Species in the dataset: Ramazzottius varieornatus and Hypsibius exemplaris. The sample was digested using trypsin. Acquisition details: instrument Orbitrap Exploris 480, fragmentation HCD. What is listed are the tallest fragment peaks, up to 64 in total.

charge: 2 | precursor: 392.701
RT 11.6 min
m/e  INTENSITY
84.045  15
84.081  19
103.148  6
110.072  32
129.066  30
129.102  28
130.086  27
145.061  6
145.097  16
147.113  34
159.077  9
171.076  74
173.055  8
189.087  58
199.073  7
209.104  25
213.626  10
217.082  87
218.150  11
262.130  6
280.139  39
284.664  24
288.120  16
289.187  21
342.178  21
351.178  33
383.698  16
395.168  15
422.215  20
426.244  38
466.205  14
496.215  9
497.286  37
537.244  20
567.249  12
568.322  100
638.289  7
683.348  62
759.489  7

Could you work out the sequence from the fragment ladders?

The precursor at m/z 392.701 with charge 2+ has a neutral mass of 783.387 Da.

The y-ion series, read from the C-terminus, with a start of 19.018 (water plus a proton):
y1 147.113: +128.095 = K
y2 218.150: +71.037 = A
y3 289.187: +71.037 = A
y4 426.244: +137.057 = H
y5 497.286: +71.042 = A
y6 568.322: +71.036 = A
y7 683.348: +115.026 = D
From the last y ion to the whole peptide (MH+): 101.05 = T

In the b series, reading runs from the N-terminus and begins at a proton (1.007):
b2 217.082: +216.075 = perhaps D + T, or E + S (order unknown)
b3 288.120: +71.038 = A
b5 496.215: +208.095 = perhaps A + H (order unknown)
b6 567.249: +71.034 = A
b7 638.289: +71.040 = A
Gap from the last b ion to MH+ - H2O: 128.10 = K

The peptide comes out as TDAAHAAK, calculated mass 783.388 Da.

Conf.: secure, 99%
Peaks accounted for: [(84.081, "imm(K-NH3)"), (110.072, "imm(H)"), (129.102, "y1-H2O+"), (130.086, "y1-NH3+"), (147.113, "y1+"), (189.087, "a2+"), (199.073, "b2-H2O+"), (209.104, "AH internal"), (213.626, "y4++"), (217.082, "b2+"), (218.150, "y2+"), (280.139, "AAH internal"), (284.664, "y6++"), (288.120, "b3+"), (289.187, "y3+"), (342.178, "y7++"), (351.178, "AAHA internal"), (383.698, "p-H2O++"), (395.168, "DAAH internal"), (426.244, "y4+"), (496.215, "b5+"), (497.286, "y5+"), (567.249, "b6+"), (568.322, "y6+"), (638.289, "b7+"), (683.348, "y7+")]